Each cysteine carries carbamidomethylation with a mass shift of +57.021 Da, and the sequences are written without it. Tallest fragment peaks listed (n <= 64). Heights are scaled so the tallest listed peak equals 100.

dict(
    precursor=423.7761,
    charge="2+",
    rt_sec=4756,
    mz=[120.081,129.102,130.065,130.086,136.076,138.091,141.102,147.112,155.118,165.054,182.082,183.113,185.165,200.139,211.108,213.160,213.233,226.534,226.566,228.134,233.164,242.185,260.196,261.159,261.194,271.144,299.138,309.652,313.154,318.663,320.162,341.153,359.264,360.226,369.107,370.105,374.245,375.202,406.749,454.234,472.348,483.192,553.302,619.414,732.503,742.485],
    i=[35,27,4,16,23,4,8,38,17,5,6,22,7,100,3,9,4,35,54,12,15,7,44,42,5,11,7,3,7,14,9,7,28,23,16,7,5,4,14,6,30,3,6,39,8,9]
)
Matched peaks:
147.112 → y1 +K
260.196 → y2 +L
359.264 → y3 +V
472.348 → y4 +L
619.414 → y5 +F
732.503 → y6 +L
228.134 → b2 +NL
375.202 → b3 +F
129.102 → y1-18
130.086 → y1-17
242.185 → y2-18
211.108 → b2-17
200.139 → a2
185.165 → internal LV-28
213.160 → internal LV
233.164 → internal LF-28
261.159 → internal LF
360.226 → internal FLV
374.245 → internal LFL
120.081 → imm F
Peptide matches: {"NLFLVLK": "99%"}
Modified residues: none
Monoisotopic mass: 845.5375 Da
Backbone bonds with an ion: 6 of 6
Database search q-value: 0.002
From protein: DNA-directed RNA polymerase subunit beta (rpoB, A0ABX5QTE0)
Position in protein: 197-203
Neutral mass: 845.538 Da
Peptide ends: one end was not made by the enzyme
Order taken from the database: none

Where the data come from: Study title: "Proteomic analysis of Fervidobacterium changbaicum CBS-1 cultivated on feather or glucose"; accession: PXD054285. The sample was prepared from Fervidobacterium changbaicum. Recorded for this sample: strain: CBS-1; genome: CP026721. Digestion protease: trypsin. The data come from Orbitrap Exploris 480.